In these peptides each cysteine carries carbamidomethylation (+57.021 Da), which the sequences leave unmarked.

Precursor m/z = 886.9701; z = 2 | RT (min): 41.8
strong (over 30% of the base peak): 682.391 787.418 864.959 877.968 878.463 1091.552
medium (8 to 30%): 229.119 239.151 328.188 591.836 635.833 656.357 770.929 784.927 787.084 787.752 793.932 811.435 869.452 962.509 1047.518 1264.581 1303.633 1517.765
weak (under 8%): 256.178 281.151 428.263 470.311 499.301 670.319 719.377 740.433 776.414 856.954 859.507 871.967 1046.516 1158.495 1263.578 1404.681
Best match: VRLTPDERSKEGSIW (secure, 99%)
PTMs: none
Molecular formula: C77H125N23O25
Mass error: +2.2 ppm
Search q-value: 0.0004
Protein's organism: Homo sapiens
Residues the ladder does not order: V1-R2, P5-D6, R8-S9, G12-I14
What each peak is:
y6: 719.377
y8 +RS: 962.509
y9 +E: 1091.552
y11 +PD: 1303.633
y12 +T: 1404.681
y13 +L: 1517.765
b2 +VR: 256.178
b4 +LT: 470.311
b6 +PD: 682.391
b7 +E: 811.435
b10++ +RSK: 591.836
b11++ +E: 656.357
b14++ +GSI: 784.927
b2-NH3: 239.151
b14-NH3++: 776.414
precursor-H2O++: 877.968
precursor-NH3++: 878.463

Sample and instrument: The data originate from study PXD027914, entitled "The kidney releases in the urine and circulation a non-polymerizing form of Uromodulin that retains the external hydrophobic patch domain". The sample analysed here came from Homo sapiens. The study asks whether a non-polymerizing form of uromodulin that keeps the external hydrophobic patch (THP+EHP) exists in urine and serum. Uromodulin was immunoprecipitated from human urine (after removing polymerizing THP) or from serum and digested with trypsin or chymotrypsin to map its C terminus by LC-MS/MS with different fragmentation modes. The sample: method: Orbitrap Fusion Lumos, chymotrypsin digest, EThcD. The digestion used chymotrypsin. Fragment ions were generated by HCD.